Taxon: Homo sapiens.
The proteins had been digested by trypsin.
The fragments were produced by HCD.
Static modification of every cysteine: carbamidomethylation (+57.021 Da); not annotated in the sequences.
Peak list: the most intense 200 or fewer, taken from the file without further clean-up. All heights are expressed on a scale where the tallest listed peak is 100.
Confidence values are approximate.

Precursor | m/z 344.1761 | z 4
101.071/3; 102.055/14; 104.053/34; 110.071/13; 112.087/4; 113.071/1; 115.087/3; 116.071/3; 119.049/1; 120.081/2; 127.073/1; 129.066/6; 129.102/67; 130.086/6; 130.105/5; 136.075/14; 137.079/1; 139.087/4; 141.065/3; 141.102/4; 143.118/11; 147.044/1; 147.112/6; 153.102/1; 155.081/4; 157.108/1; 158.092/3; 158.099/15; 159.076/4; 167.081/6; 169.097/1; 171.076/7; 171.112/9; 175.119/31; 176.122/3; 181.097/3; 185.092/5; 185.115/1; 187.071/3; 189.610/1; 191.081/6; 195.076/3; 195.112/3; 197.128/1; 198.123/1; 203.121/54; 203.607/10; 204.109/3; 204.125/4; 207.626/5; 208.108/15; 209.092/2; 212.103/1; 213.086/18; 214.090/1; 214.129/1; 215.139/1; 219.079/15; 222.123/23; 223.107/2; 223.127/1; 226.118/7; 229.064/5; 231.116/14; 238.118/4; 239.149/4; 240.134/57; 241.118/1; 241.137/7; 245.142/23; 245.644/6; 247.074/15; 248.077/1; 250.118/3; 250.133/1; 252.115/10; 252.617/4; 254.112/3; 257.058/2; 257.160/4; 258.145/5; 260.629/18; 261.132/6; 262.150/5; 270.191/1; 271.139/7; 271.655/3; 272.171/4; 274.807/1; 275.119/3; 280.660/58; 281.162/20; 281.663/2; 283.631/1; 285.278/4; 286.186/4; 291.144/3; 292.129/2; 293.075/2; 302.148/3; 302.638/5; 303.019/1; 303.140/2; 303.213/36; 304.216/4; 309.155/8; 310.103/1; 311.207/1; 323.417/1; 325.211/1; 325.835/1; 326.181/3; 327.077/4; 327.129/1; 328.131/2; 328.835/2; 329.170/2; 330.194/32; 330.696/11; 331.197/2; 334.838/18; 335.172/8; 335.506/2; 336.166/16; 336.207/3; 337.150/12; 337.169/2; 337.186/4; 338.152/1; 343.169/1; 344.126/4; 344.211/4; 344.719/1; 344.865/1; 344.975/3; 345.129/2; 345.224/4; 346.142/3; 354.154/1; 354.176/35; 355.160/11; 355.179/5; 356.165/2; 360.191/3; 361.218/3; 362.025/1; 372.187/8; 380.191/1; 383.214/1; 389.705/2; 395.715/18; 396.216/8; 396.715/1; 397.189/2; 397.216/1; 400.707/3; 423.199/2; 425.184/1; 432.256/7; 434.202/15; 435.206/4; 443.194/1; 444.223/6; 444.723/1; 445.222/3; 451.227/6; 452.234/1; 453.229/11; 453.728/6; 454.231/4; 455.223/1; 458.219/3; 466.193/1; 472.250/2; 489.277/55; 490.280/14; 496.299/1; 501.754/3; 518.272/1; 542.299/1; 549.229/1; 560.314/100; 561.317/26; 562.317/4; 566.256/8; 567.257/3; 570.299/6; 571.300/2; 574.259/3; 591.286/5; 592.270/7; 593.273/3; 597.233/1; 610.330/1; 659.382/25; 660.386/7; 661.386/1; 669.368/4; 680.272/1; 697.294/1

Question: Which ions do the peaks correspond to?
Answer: int. AG-CO 101.071, a1 102.055, imm(M) 104.053, imm(R-NH3) 112.087, int. AG 129.066, int. VA-CO 143.118, y1-H2O 157.108, y1-NH3 158.092, int. GE-CO 159.076, int. VA 171.112, y1 175.119, y1 iso1 176.122, int. PD-CO 185.092, int. GE 187.071, int. MV-CO 203.121, int. MV-CO iso1 204.125, y3-H2O++ 207.626, int. NP 212.103, int. PD 213.086, int. PD iso1 214.090, int. DM-CO 219.079, b4-H2O++ 226.118, int. MV 231.116, b2-H2O 240.134, b2-NH3 241.118, b2-H2O iso1 241.137, y4++ 245.142, y4++ iso1 245.644, int. DM 247.074, int. DM iso1 248.077, b2 258.145, y5-H2O++ 271.655, y5++ 280.660, y5++ iso1 281.162, y5++ iso2 281.663, b5-H2O++ 283.631, y2-NH3 286.186, y2 303.213, y2 iso1 304.216, int. NPD 327.129, y6++ 330.194, y6++ iso1 330.696, y6++ iso2 331.197, y9+++ 334.838, y9+++ iso1 335.172, y9+++ iso2 335.506, int. PDM 344.126, int. DMV 346.142, b3-H2O 354.176, b3-NH3 355.160, b3-H2O iso1 355.179, b3-NH3 iso1 356.165, b3 372.187, y7++ 395.715, y7++ iso1 396.216, y7++ iso2 396.715, y7++ iso3 397.216, y3 432.256, b8-H2O++ 434.202, int. PDMV 443.194, y8-H2O++ 444.223, y8-H2O++ iso1 444.723, b4-H2O 451.227, b4-H2O iso1 452.234, y8++ 453.229, y8++ iso1 453.728, y8++ iso2 454.231, int. KNPD 455.223, y4-NH3 472.250, y4 489.277, y4 iso1 490.280, y9++ 501.754, y5-H2O 542.299, y5 560.314, y5 iso1 561.317, y5 iso2 562.317, b5-H2O 566.256, b5-H2O iso1 567.257, b11-H2O++ 591.286, y6 659.382, y6 iso1 660.386, y6 iso2 661.386, b6-H2O 697.294

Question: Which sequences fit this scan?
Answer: EKNPDMVAGEKR
Match confidence: very high

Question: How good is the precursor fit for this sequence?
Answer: Expected m/z 344.1765; deviation -1.2 ppm.

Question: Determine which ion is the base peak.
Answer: At m/z 560.314 the ion is y5, which denotes the last 5 residues (AGEKR), charge 1+.